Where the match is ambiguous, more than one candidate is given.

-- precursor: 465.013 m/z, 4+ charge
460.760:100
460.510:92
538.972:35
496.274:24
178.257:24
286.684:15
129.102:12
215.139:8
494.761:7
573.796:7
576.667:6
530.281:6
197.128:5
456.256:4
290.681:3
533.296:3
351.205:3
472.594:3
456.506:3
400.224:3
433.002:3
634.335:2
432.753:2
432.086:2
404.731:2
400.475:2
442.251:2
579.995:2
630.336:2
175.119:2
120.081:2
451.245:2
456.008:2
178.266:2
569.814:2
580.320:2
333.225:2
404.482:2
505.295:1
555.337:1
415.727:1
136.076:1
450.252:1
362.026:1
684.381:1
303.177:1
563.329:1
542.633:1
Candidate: ELKARISASAEELRQR
Probability: 99%
Alternatives: none in contention
Modifications: none
Elemental formula: C77H137N27O26
Calculated mass: 1856.0228 Da
Bond coverage: 14 of 15
Taxon: Homo sapiens
Measured neutral mass: 1856.023 Da
Residues the ladder does not order: L13-R14
Peak assignments:
175.119  y1
215.139  a2
286.684  y4^2+
290.681  b5-H2O^2+
303.177  y2
351.205  y5^2+
404.482  y14^4+
404.731  y14^4+ isotope
415.727  y6^2+
432.753  y15^4+
433.002  y15^4+ isotope
442.251  y3-NH3
451.245  y7^2+
460.510  precursor-H2O^4+
460.760  precursor-NH3^4+
472.594  y12^3+
494.761  y8^2+
496.274  y13^3+
505.295  b10-H2O^2+
530.281  y9^2+
538.972  y14^3+
555.337  y4-NH3
569.814  b11-H2O^2+
573.796  y10^2+
576.667  y15^3+
630.336  y11^2+
634.335  b12-H2O^2+
684.381  y5-NH3

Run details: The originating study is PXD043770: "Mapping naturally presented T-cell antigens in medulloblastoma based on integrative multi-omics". organism=Homo sapiens. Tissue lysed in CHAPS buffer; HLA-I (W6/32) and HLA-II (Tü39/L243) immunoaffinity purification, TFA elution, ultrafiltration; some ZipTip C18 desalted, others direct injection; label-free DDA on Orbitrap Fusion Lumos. Experimental condition: material: brain tumor tissue; clinical group: medulloblastoma; extract: HLA class II immunoprecipitation (Tü39 and L243). Was there a digestion step? No, the peptides were measured without protease treatment. Fragmentation by HCD; spectra measured on Orbitrap Fusion Lumos.